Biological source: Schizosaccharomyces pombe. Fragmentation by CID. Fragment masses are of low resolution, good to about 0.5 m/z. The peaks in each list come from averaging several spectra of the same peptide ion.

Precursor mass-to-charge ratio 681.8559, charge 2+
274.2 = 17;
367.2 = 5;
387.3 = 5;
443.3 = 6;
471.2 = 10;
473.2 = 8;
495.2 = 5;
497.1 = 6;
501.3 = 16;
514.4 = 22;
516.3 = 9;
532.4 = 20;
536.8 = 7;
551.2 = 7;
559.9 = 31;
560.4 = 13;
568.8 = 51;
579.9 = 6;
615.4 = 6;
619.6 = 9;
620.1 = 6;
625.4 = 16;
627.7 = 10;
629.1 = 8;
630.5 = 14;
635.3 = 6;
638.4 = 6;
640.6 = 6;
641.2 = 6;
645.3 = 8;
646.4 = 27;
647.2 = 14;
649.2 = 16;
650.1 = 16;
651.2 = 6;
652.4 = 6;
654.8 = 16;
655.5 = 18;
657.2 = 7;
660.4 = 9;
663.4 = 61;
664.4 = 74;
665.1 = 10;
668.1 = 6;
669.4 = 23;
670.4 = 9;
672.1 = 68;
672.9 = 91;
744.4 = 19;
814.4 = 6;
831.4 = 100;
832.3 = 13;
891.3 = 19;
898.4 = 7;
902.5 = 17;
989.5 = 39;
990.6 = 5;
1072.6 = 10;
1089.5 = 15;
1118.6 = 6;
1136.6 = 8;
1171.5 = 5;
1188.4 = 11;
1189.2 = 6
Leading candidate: LLM[Oxidation]SASNENIVR [0.99]
Mods: oxidation on M3 | Matched intensity: 48% | Residues whose order the peaks leave open: V11-R12
Peaks accounted for:
274.2,y2
387.3,y3
443.3,b4-H2O
495.2,y9²⁺
501.3,y4
514.4,b5-H2O
532.4,b5
559.9,y10-H2O²⁺
568.8,y10²⁺
625.4,y11²⁺
630.5,y5
672.9,p-H2O²⁺
744.4,y6
814.4,y7-NH3
831.4,y7
832.3,y7 M+1
902.5,y8
989.5,y9
990.6,y9 M+1
1089.5,b10
1118.6,y10-H2O
1136.6,y10
1171.5,b11-NH3